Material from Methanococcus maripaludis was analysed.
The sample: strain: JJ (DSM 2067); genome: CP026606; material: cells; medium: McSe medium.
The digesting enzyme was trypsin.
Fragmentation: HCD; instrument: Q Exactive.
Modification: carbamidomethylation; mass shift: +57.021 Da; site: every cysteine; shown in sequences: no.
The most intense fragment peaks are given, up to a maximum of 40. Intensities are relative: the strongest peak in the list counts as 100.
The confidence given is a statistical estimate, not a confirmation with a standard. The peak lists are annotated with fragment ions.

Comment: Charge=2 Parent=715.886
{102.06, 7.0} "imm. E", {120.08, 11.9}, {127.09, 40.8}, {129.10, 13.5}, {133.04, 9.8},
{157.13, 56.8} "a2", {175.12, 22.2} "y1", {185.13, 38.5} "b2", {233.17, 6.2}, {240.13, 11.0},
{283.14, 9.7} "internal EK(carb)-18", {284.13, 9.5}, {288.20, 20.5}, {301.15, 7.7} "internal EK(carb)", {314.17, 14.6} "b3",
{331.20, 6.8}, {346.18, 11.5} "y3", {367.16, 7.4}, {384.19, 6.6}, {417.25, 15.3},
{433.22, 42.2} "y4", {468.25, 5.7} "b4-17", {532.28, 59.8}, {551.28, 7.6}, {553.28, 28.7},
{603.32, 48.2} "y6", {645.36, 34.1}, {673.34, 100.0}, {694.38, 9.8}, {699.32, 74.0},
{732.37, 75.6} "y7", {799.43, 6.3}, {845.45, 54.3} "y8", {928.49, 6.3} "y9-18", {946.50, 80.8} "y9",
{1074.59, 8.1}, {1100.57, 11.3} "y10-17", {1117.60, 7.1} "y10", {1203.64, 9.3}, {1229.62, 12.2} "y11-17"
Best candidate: AIEK(carb)TIEAVSGNR
Estimated confidence: very likely, 90%
Alternatives: none
Molecular formula: C59H103N19O22 | Monoisotopic mass: 1429.7525 Da | Intensity explained: 51% | Backbone bonds with an ion: 9 of 12 | Residues whose order the peaks leave open: A1-I2, A8-V9, G11-N12